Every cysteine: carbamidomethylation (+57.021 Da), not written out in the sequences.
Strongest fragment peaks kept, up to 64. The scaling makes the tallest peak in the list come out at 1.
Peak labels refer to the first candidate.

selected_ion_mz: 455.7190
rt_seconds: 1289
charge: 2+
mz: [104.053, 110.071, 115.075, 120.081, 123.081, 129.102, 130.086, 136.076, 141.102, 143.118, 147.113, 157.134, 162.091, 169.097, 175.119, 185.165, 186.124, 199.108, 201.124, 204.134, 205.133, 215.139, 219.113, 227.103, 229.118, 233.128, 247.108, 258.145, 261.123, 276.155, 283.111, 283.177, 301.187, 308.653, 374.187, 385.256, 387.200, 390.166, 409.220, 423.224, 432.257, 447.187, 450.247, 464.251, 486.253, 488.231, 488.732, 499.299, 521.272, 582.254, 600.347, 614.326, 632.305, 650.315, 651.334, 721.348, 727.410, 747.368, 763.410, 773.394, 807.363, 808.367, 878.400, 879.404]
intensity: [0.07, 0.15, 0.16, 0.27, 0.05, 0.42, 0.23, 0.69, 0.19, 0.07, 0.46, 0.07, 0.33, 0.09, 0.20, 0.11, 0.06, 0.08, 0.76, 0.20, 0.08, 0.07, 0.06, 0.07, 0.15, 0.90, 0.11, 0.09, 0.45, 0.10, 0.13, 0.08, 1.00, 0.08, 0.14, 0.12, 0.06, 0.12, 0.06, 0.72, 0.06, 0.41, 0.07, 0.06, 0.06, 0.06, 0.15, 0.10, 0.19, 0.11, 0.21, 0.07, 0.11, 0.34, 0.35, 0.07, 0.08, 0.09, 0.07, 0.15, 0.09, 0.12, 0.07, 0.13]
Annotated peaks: 301.187 -> y3, 233.128 -> a2, 136.076 -> imm Y, 147.113 -> y1, 261.123 -> b2, 129.102 -> y1-H2O, 447.187 -> b4, 650.315 -> y6, 162.091 -> a1, 130.086 -> y1-NH3, 204.134 -> y2, 521.272 -> y5, 390.166 -> b3, 632.305 -> y6-H2O, 283.177 -> y3-H2O, 721.348 -> y7, 186.124 -> y2-H2O, 464.251 -> y4
Candidates, best first:
1. [Delta:H(2)C(2)]-YAEGYPGK: probable, 90%
Monoisotopic mass: 909.4232 Da
Error: +0.2 ppm
Bonds covered: 7 of 7
Precursor neutral mass: 909.423 Da

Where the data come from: Digested with trypsin. Which instrument and fragmentation? Orbitrap Exploris 480 and HCD.